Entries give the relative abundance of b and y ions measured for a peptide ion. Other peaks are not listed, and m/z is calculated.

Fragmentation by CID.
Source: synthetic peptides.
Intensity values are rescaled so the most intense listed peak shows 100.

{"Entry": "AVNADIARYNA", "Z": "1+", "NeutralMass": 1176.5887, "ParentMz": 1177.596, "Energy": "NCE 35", "x": [471.220, 523.262, 584.304, 594.299, 655.341, 707.383, 811.442, 822.410, 893.448, 974.505, 1007.490, 1088.548, 1106.559], "int": [2, 2, 3, 7, 3, 100, 13, 6, 4, 3, 2, 24, 29], "annotation": ["b5", "y4", "b6", "y5", "b7", "y6", "b8", "y7", "y8", "b9", "y9", "b10", "y10"]}

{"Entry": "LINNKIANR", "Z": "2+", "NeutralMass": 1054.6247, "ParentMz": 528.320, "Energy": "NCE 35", "x": [175.119, 227.175, 289.162, 292.182, 301.193, 341.218, 358.214, 360.199, 384.242, 415.236, 441.264, 455.261, 471.778, 473.283, 583.356, 601.378, 696.440, 715.421, 767.477, 829.464, 881.520, 942.548], "int": [18, 11, 10, 1, 1, 8, 20, 52, 2, 100, 8, 10, 41, 78, 12, 25, 20, 29, 7, 58, 10, 1], "annotation": ["y1", "b2", "y2", "b5 2+", "y5 2+", "b3", "y6 2+", "y3", "b7 2+", "y7 2+", "b8 2+", "b4", "y8 2+", "y4", "b5", "y5", "b6", "y6", "b7", "y7", "b8", "y8"]}

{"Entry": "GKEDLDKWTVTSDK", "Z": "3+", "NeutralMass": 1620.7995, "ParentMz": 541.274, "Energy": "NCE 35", "x": [175.090, 186.124, 215.600, 262.140, 275.148, 315.166, 325.671, 349.172, 393.703, 418.711, 430.193, 450.219, 482.759, 486.743, 549.288, 586.801, 596.814, 637.325, 650.336, 654.328, 658.304, 680.841, 718.849, 738.354, 782.896, 786.399, 836.415, 964.510, 972.479], "int": [1, 9, 2, 3, 1, 6, 2, 7, 2, 13, 15, 25, 21, 26, 17, 9, 33, 5, 48, 26, 19, 2, 100, 34, 1, 21, 19, 1, 2], "annotation": ["y3 2+", "b2", "b4 2+", "y2", "y5 2+", "b3", "y6 2+", "y3", "b7 2+", "y7 2+", "b4", "y4", "y8 2+", "b8 2+", "y5", "b10 2+", "y10 2+", "b11 2+", "y6", "y11 2+", "b6", "b12 2+", "y12 2+", "b13 2+", "y13 2+", "b7", "y7", "y8", "b8"]}

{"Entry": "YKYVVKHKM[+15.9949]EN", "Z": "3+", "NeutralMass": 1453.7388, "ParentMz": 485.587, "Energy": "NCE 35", "x": [292.166, 337.650, 391.234, 401.697, 409.139, 451.232, 455.229, 459.763, 500.766, 523.811, 537.234, 554.297, 582.298, 646.345, 653.366, 661.850, 674.293, 781.461, 802.388], "int": [13, 22, 3, 2, 2, 10, 4, 3, 9, 1, 4, 1, 100, 16, 5, 10, 10, 6, 1], "annotation": ["b2", "y5 2+", "b6 2+", "y6 2+", "y3", "y7 2+", "b3", "b7 2+", "y8 2+", "b8 2+", "y4", "b4", "y9 2+", "y10 2+", "b5", "b10 2+", "y5", "b6", "y6"]}

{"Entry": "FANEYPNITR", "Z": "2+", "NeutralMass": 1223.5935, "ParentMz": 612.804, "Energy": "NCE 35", "x": [219.113, 276.167, 333.156, 389.251, 462.198, 503.751, 539.270, 600.346, 625.262, 722.314, 763.410, 892.452, 949.441, 1006.495, 1050.489, 1077.532], "int": [4, 7, 6, 3, 23, 32, 3, 100, 32, 2, 68, 17, 5, 19, 2, 2], "annotation": ["b2", "y2", "b3", "y3", "b4", "y8 2+", "y9 2+", "y5", "b5", "b6", "y6", "y7", "b8", "y8", "b9", "y9"]}

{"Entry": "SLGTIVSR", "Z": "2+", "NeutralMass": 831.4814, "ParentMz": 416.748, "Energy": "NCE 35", "x": [175.119, 201.123, 258.145, 262.151, 288.179, 316.690, 359.193, 361.219, 373.232, 472.277, 474.303, 571.345, 575.351, 632.373, 658.377], "int": [5, 34, 4, 7, 2, 5, 12, 24, 3, 11, 20, 4, 6, 100, 2], "annotation": ["y1", "b2", "b3", "y2", "y5 2+", "y6 2+", "b4", "y3", "y7 2+", "b5", "y4", "b6", "y5", "y6", "b7"]}

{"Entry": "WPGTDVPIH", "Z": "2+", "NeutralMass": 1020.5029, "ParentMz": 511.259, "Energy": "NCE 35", "x": [156.077, 233.145, 269.161, 284.139, 290.658, 341.161, 366.214, 418.219, 442.208, 465.282, 557.235, 580.309, 656.304, 681.357, 738.378, 753.357, 835.431, 866.441], "int": [23, 2, 4, 13, 1, 6, 100, 64, 11, 65, 17, 21, 15, 40, 52, 1, 51, 51], "annotation": ["y1", "y4 2+", "y2", "b2", "y5 2+", "b3", "y3", "y8 2+", "b4", "y4", "b5", "y5", "b6", "y6", "y7", "b7", "y8", "b8"]}

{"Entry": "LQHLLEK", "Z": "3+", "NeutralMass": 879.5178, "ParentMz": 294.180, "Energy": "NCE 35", "x": [147.113, 190.108, 195.123, 242.150, 246.650, 251.665, 276.155, 303.192, 320.195, 367.713, 379.209, 384.224, 389.239, 492.293, 502.324, 605.377], "int": [13, 9, 3, 6, 4, 37, 24, 6, 54, 4, 33, 100, 39, 6, 11, 3], "annotation": ["y1", "b3 2+", "y3 2+", "b2", "b4 2+", "y4 2+", "y2", "b5 2+", "y5 2+", "b6 2+", "b3", "y6 2+", "y3", "b4", "y4", "b5"]}

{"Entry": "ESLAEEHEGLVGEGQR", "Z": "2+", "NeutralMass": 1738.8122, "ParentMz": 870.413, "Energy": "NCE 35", "x": [303.178, 330.166, 360.199, 401.203, 489.242, 530.246, 541.273, 546.263, 548.251, 597.786, 605.794, 626.296, 645.331, 659.288, 670.315, 690.818, 705.834, 758.416, 762.376, 783.358, 796.347, 805.892, 815.437, 925.390, 944.480, 982.411, 1081.538, 1095.495, 1194.564, 1210.581, 1251.585, 1339.624, 1380.628, 1410.661, 1523.745, 1565.708], "int": [2, 6, 24, 4, 14, 8, 12, 100, 6, 6, 16, 6, 60, 2, 14, 4, 34, 20, 34, 6, 38, 20, 100, 38, 76, 12, 88, 30, 48, 40, 8, 20, 12, 8, 4, 10], "annotation": ["y2", "b3", "y3", "b4", "y4", "b5", "y10 2+", "y5", "b10 2+", "b11 2+", "y11 2+", "b12 2+", "y6", "b6", "y12 2+", "b13 2+", "y13 2+", "y7", "y14 2+", "b15 2+", "b7", "y15 2+", "y8", "b8", "y9", "b9", "y10", "b10", "b11", "y11", "b12", "y12", "b13", "y13", "y14", "b15"]}

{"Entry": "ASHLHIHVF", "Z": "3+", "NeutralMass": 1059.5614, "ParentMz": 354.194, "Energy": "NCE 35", "x": [159.076, 166.086, 265.155, 273.643, 296.135, 326.682, 330.185, 383.224, 398.714, 402.214, 409.219, 448.248, 451.753, 495.269, 515.298, 546.278, 652.357, 659.362, 765.441, 796.421], "int": [9, 47, 19, 16, 4, 2, 15, 13, 100, 3, 2, 88, 86, 53, 9, 1, 2, 4, 2, 2], "annotation": ["b2", "y1", "y2", "b5 2+", "b3", "y5 2+", "b6 2+", "y6 2+", "b7 2+", "y3", "b4", "b8 2+", "y7 2+", "y8 2+", "y4", "b5", "y5", "b6", "y6", "b7"]}

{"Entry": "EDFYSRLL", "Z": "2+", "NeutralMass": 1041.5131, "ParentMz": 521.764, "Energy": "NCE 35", "x": [245.077, 326.195, 392.145, 399.674, 401.287, 456.217, 457.243, 488.319, 555.209, 642.241, 651.382, 798.342, 911.426], "int": [17, 3, 8, 19, 27, 18, 5, 100, 4, 1, 40, 21, 7], "annotation": ["b2", "y5 2+", "b3", "b6 2+", "y3", "b7 2+", "y7 2+", "y4", "b4", "b5", "y5", "b6", "b7"]}

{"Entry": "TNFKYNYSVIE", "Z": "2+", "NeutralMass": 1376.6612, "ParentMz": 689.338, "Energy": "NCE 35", "x": [216.098, 261.145, 360.213, 363.166, 447.245, 491.261, 508.258, 509.735, 559.269, 581.793, 610.308, 615.811, 638.814, 654.325, 724.351, 768.367, 887.415, 931.431, 1015.509, 1018.463, 1117.531, 1162.578, 1230.615], "int": [2, 40, 2, 3, 10, 6, 1, 2, 40, 3, 9, 68, 4, 6, 3, 5, 2, 20, 3, 7, 100, 6, 8], "annotation": ["b2", "y2", "y3", "b3", "y4", "b4", "y8 2+", "b8 2+", "b9 2+", "y9 2+", "y5", "b10 2+", "y10 2+", "b5", "y6", "b6", "y7", "b7", "y8", "b8", "b9", "y9", "b10"]}

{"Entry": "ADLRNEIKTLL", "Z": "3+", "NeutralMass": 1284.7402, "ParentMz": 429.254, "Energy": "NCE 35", "x": [132.102, 187.071, 228.632, 245.186, 294.210, 300.155, 350.175, 358.731, 406.717, 415.753, 456.257, 470.764, 474.329, 493.803, 521.288, 550.345, 570.299, 577.830, 587.413, 607.859, 699.342, 812.426], "int": [5, 11, 2, 2, 2, 2, 10, 1, 8, 4, 3, 2, 21, 13, 4, 100, 1, 52, 14, 15, 6, 7], "annotation": ["y1", "b2", "b4 2+", "y2", "y5 2+", "b3", "b6 2+", "y6 2+", "b7 2+", "y7 2+", "b4", "b8 2+", "y4", "y8 2+", "b9 2+", "y9 2+", "b5", "b10 2+", "y5", "y10 2+", "b6", "b7"]}

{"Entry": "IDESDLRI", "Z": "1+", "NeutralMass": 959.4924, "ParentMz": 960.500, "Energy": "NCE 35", "x": [288.203, 401.287, 560.220, 603.346, 673.304, 732.389, 829.405, 847.416], "int": [6, 38, 4, 13, 2, 100, 21, 39], "annotation": ["y2", "y3", "b5", "y5", "b6", "y6", "b7", "y7"]}